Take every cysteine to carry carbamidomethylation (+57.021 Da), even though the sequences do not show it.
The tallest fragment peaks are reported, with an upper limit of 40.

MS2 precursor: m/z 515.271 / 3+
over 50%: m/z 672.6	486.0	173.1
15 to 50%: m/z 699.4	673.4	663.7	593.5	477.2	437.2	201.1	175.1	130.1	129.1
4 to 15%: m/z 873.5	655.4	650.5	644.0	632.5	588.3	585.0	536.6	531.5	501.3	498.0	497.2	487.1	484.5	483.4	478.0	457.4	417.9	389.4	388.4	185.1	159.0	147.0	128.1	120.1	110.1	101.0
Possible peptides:
1) TVGTNTPPSPGFGRR	0.99
Formula: C66H106N22O21 | Matched intensity: 48% | Bond coverage: 8 of 14 | Organism: Mus musculus | Observed mass: 1542.791 Da
Fragment assignments: 672.6 y(13)++, 173.1 a(2), 486.0 y(9)++, 201.1 b(2), 175.1 y(1), 593.5 y(11)++, 437.2 y(8)++, 536.6 y(10)++, 873.5 y(8), 120.1 Imm-F, 388.4 y(3), 644.0 y(12)++

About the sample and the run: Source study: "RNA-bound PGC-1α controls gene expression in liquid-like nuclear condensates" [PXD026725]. The material is from Mus musculus. The digesting enzyme was trypsin. Expect fragment mass errors of up to 0.5 m/z.